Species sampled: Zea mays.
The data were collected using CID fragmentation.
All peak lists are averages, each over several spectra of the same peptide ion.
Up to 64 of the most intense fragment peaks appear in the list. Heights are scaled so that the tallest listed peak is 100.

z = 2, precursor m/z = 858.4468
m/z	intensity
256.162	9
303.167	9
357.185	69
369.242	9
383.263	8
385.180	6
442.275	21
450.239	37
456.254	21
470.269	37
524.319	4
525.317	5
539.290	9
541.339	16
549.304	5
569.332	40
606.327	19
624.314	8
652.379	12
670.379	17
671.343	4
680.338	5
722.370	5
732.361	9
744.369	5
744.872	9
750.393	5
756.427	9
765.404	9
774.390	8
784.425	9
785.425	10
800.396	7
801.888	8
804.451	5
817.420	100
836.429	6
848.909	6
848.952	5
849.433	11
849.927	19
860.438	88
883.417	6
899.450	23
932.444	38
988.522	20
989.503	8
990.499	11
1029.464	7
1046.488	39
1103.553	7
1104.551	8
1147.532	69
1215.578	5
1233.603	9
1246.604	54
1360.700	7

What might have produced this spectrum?
LGWIVTNDPNGVFQR
Confidence: confident, 99%

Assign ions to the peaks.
{"817.42": "y7", "357.19": "b3", "1147.53": "y10", "1246.60": "y11", "569.33": "b5", "1046.49": "y9", "932.44": "y8", "470.27": "b4", "450.24": "y3", "899.45": "b8", "456.25": "internal GWIV", "442.28": "a4", "849.93": "p-NH3(2+)", "606.33": "y5", "670.38": "b6", "541.34": "a5", "652.38": "b6-H2O", "849.43": "p-H2O(2+)", "756.43": "a7", "784.43": "b7", "303.17": "y2", "801.89": "y14(2+)", "1029.46": "y9-NH3", "800.40": "y7-NH3", "549.30": "y4", "680.34": "y12(2+)", "671.34": "y12-H2O(2+)"}

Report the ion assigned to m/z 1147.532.
Peak at m/z 1147.532, assigned y10: the last 10 residues (TNDPNGVFQR), charge 1+.